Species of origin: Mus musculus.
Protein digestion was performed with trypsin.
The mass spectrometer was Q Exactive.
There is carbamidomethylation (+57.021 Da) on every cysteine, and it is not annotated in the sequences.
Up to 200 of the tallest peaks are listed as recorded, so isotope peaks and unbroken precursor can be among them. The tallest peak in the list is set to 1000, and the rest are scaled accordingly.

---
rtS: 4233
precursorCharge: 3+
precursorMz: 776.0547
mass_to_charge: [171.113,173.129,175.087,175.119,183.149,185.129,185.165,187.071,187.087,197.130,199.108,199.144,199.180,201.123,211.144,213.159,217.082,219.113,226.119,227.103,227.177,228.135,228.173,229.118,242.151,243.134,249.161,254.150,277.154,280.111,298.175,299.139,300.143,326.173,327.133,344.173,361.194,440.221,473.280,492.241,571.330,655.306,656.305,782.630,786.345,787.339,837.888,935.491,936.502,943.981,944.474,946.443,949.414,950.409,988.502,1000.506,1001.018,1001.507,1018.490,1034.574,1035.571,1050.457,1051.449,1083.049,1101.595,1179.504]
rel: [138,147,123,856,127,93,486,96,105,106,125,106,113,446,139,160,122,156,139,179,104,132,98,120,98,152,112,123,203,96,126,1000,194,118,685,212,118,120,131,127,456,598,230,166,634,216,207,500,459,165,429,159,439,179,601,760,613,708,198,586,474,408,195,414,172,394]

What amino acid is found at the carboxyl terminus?
Arginine [R].

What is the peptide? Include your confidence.
YYILRPEVIETYMYMWR
Posterior probability: 99%

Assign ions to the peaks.
| m/z | ion |
|---|---|
| 299.139 | a2 |
| 175.119 | y1 |
| 1000.506 | y15++ |
| 327.133 | b2 |
| 786.345 | y5 |
| 655.306 | y4 |
| 1034.574 | b8 |
| 935.491 | b7 |
| 185.165 | int(VI-CO) |
| 1035.571 | b8 isotope |
| 936.502 | b7 isotope |
| 201.123 | int(EV-CO) |
| 949.414 | y6 |
| 1050.457 | y7 |
| 1179.504 | y8 |
| 656.305 | y4 isotope |
| 344.173 | y2-NH3 |
| 277.154 | int(YI) |
| 300.143 | a2 isotope |
| 950.409 | y6 isotope |
| 227.103 | int(PE) |
| 943.981 | y14++ |
| 213.159 | int(VI) |
| 243.134 | int(IE) |
| 492.241 | y3 |
| 199.108 | int(PE-CO) |
| 440.221 | b3 |
| 229.118 | int(EV) |
| 326.173 | int(PEV) |
| 361.194 | y2 |
| 199.180 | int(IL-CO) |
| 249.161 | int(YI-CO) |
| 227.177 | int(IL) |